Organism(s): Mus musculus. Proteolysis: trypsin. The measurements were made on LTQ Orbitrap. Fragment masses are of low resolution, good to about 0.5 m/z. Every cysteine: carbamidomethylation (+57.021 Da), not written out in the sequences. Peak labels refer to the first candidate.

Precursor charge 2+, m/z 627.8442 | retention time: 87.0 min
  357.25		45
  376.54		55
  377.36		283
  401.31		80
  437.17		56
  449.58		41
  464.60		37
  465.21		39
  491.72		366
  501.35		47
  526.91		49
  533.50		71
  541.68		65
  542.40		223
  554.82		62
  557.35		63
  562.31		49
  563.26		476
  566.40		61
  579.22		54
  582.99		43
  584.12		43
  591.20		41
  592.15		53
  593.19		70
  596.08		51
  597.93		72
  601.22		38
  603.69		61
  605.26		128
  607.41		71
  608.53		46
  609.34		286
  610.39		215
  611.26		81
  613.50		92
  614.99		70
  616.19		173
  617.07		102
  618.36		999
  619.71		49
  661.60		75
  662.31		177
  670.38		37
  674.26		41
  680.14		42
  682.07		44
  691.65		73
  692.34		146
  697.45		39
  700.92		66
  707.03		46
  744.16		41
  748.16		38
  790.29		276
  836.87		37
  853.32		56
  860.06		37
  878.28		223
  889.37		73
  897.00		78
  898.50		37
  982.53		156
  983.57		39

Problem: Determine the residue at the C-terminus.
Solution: Arginine, i.e. R.

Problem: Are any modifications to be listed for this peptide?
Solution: Yes (a heavy SILAC label on R10).

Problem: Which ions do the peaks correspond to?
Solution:
377.36: y3
437.17: a4
465.21: b4
563.26: y4
593.19: b5
618.36: prec-H2O++
662.31: y5
674.26: b6-H2O
692.34: b6
790.29: y6
878.28: b7
889.37: y7

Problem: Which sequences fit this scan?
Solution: FSMVQVWPVR(+6) [0.98]

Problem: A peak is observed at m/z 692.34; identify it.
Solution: m/z 692.34 is assigned as b6, that is, the first 6 residues (FSMVQV), charge 1+.

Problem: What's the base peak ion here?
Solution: The ion prec-H2O++ accounts for m/z 618.36: the whole peptide after loss of water.

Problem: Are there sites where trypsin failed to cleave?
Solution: None were missed.

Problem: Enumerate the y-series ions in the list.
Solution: y3, y4, y5, y6 and y7.